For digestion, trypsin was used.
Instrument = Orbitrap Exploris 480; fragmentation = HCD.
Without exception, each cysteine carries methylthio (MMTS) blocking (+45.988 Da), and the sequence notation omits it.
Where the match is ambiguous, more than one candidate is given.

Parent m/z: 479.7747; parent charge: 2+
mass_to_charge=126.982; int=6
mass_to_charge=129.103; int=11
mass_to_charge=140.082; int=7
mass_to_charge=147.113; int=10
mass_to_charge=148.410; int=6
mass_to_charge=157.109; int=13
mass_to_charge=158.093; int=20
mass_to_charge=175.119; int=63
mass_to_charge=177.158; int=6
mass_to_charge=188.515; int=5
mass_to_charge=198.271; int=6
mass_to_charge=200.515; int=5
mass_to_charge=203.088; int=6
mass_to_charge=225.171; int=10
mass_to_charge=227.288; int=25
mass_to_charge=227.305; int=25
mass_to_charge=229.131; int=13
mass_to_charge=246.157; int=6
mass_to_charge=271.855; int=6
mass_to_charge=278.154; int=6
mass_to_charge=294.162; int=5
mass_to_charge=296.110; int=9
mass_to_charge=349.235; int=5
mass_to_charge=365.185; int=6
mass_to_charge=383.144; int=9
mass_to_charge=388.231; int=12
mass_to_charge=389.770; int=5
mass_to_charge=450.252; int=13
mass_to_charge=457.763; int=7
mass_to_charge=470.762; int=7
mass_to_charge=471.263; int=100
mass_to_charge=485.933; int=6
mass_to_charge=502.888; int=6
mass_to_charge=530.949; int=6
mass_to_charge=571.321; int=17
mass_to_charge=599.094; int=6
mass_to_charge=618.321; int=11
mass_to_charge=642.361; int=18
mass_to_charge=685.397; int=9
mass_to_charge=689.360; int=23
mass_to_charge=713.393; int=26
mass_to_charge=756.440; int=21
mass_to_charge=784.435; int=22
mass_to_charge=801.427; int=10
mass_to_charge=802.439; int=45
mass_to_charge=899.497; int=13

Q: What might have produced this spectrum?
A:
1. RLATEAAAR (prob. 99%)

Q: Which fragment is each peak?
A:
- prec-NH3++, 471.263
- y1, 175.119
- y8, 802.439
- b7, 713.393
- y7, 689.360
- b8, 784.435
- a8, 756.440
- y1-NH3, 158.093
- b6, 642.361
- b5, 571.321
- y1-H2O, 157.109
- y2-NH3, 229.131
- y4, 388.231
- y6, 618.321
- a7, 685.397
- y2, 246.157

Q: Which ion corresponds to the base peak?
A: Identity of m/z 471.263: prec-NH3++ - the whole peptide after loss of ammonia.